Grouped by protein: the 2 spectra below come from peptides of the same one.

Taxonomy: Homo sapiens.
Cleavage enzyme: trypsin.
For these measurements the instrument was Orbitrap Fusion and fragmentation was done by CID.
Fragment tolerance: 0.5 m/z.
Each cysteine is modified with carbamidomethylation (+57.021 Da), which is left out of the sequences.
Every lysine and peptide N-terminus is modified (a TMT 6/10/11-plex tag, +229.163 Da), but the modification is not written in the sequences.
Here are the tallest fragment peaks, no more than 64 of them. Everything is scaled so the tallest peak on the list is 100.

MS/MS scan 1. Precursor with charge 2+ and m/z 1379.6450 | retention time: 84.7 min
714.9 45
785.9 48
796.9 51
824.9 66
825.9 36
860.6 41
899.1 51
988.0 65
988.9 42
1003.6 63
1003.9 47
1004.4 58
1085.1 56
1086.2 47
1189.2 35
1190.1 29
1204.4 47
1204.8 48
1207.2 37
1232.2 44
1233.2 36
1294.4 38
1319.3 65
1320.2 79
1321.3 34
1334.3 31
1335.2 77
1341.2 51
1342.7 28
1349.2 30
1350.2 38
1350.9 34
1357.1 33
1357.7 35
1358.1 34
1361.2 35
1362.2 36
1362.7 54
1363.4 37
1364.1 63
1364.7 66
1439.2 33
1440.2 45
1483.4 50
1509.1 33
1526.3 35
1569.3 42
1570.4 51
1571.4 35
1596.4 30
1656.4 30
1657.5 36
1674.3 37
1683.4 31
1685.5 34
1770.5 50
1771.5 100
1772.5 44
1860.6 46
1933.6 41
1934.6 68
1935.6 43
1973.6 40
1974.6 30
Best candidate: GTCNYYSNSYSFWLASLNPER, confident, 99%
Matched peaks:
714.9 y6
785.9 y7
824.9 b5
825.9 b5 M+1
899.1 y8
988.0 b6
988.9 b6 M+1
1085.1 y9
1086.2 y9 M+1
1189.2 b8
1190.1 b8 M+1
1232.2 y10
1233.2 y10 M+1
1319.3 y11
1439.2 b10
1526.3 b11
1569.3 y13
1570.4 y13 M+1
1683.4 y14
1770.5 y15
1933.6 y16

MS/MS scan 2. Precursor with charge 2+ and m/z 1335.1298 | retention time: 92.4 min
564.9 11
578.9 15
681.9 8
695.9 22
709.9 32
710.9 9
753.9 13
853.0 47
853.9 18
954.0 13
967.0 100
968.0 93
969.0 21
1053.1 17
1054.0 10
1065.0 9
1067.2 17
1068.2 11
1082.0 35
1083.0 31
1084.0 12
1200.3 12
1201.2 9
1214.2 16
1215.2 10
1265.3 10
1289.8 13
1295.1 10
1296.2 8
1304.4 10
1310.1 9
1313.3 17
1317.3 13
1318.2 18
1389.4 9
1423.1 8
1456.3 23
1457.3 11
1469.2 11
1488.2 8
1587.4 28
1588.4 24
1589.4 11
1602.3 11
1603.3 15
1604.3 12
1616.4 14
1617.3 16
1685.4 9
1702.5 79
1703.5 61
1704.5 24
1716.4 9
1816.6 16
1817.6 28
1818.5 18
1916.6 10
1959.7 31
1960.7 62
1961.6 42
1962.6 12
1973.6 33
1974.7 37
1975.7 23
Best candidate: FTTMPFLFCNVNDVCNFASR, confident, 99%
Matched peaks:
578.9 b3
681.9 a4
709.9 b4
710.9 b4 M+1
753.9 y6
853.0 y7
853.9 y7 M+1
954.0 b6
1067.2 b7
1068.2 b7 M+1
1082.0 y9
1214.2 b8
1215.2 b8 M+1
1295.1 y11
1296.2 y11 M+1
1488.2 b10
1587.4 b11
1588.4 b11 M+1
1602.3 y13
1816.6 b13
1959.7 y16

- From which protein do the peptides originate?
  Collagen alpha-3(IV) chain (COL4A3, Q01955).